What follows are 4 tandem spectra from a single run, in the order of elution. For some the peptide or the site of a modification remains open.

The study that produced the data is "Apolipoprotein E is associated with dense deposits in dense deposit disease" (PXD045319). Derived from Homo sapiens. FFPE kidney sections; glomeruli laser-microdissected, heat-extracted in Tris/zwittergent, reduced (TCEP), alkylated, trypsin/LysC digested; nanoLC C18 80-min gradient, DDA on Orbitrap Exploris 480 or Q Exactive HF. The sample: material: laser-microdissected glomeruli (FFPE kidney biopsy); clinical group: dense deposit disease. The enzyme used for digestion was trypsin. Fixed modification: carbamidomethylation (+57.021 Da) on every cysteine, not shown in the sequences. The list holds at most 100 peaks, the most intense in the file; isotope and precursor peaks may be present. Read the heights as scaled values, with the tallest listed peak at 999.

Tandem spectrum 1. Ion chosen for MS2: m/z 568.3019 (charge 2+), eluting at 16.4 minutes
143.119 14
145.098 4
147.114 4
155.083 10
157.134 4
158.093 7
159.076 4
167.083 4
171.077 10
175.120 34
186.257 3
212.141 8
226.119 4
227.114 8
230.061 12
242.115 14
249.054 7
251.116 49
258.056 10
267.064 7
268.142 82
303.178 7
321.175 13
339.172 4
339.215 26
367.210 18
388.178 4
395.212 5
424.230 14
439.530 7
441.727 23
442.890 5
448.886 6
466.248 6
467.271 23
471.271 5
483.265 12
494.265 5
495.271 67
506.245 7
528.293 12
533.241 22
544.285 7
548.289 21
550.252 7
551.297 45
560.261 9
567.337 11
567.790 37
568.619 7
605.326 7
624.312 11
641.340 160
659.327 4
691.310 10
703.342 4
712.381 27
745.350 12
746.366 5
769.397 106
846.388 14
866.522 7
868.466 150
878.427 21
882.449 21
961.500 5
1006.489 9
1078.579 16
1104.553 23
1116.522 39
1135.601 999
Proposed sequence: no reliable match
Neutral mass: 1134.589 Da

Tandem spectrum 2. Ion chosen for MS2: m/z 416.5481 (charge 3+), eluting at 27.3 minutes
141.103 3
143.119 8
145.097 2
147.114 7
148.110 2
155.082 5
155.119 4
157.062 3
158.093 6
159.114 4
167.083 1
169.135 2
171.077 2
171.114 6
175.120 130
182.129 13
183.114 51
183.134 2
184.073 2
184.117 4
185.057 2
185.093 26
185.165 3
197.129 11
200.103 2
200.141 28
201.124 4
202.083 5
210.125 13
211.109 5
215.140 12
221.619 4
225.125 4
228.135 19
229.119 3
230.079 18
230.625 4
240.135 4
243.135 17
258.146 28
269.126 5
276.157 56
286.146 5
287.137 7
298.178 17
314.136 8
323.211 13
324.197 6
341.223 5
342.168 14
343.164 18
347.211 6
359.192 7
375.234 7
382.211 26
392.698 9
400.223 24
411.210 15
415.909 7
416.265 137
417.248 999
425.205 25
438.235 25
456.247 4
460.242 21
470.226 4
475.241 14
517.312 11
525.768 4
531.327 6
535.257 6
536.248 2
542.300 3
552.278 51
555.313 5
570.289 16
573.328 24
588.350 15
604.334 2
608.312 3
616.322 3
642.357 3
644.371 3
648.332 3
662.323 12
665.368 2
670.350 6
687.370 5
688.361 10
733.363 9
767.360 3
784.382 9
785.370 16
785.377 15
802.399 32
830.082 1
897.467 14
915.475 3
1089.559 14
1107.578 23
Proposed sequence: not identified
Neutral mass: 1246.622 Da

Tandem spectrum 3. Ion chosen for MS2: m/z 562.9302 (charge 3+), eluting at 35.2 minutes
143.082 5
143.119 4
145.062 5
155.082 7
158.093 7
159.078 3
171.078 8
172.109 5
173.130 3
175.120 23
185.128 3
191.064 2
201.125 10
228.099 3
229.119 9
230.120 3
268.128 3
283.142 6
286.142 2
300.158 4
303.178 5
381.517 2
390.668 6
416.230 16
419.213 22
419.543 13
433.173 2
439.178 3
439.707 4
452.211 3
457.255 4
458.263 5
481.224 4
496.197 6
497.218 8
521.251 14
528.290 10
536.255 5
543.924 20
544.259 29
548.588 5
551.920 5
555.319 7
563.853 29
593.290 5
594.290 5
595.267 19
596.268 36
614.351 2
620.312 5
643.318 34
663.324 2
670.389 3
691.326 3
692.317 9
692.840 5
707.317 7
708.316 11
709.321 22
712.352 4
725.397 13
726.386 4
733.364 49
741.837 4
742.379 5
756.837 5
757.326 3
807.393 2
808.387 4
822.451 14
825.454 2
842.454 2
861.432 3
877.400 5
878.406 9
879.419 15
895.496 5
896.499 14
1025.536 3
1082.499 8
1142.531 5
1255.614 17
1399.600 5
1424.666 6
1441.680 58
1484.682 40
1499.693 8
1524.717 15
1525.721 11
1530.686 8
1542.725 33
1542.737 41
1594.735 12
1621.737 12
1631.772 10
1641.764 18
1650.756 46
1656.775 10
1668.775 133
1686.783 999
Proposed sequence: no reliable match
Neutral mass: 1685.769 Da
Seems to contain ions of: DWHGVPGQVDAAM[Oxidation]AGR, charge 3, m/z 561.59; its peaks: 175.120 y1 | 303.178 y3 | 496.197 b4 | 521.251 y5 | 692.317 b6 | 707.317 y7 | 877.400 b8

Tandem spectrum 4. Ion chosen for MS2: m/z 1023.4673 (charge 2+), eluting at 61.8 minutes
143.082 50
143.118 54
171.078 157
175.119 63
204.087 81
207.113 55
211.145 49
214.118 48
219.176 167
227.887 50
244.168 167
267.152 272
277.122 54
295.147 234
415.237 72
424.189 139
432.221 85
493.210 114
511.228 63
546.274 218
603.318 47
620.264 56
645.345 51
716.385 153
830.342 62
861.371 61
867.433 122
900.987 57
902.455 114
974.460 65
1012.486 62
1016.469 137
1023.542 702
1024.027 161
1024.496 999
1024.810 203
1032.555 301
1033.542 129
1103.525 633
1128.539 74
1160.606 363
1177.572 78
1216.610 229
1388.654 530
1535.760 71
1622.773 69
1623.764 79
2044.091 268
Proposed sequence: no reliable match
Neutral mass: 2044.920 Da